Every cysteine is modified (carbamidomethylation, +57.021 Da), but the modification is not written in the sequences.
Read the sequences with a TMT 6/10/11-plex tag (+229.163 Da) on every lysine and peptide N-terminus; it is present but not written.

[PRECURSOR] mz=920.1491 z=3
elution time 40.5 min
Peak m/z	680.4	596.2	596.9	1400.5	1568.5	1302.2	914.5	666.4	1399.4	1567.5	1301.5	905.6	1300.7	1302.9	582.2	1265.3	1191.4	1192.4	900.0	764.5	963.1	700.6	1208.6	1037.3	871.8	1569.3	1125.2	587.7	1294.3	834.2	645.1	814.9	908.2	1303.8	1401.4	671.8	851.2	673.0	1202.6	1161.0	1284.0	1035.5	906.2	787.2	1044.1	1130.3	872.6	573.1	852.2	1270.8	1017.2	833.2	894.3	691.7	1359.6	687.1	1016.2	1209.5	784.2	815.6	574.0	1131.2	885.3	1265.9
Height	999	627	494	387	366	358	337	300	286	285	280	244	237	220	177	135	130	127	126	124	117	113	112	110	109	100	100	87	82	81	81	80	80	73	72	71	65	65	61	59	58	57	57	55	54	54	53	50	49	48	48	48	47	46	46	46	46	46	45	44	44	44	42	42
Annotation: y6 (787.2); y8 (1016.2); y9 (1130.3); y11 (1302.2); y12 (1399.4); y12²⁺ (700.6); y14 (1567.5); y14²⁺ (784.2); y15²⁺ (963.1); y19²⁺ (1208.6); b3 (573.1); b4 (687.1); b5 (834.2); b6 (1191.4); b6²⁺ (596.2); b7²⁺ (645.1); b8 (1359.6); b8²⁺ (680.4); b10²⁺ (764.5); b11²⁺ (814.9); b12²⁺ (871.8); b16²⁺ (1125.2); y9 M+1 (1131.2)
Top hit: NTQNFKPAPATNTQNYATYR (firm, 99%)
Mods: only the fixed ones | Formula: C116[13C]8H190N32[15N]2O37 | Precursor error: +0.5 ppm | Cleavages seen: 13 of 19 | Organism: Mus musculus

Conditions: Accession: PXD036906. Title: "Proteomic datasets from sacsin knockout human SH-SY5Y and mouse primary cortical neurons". Derived from Mus musculus. Proteolysis was carried out with trypsin. Ion dissociation was performed by CID. Fragments were measured at unit resolution, so match them within 0.5 m/z.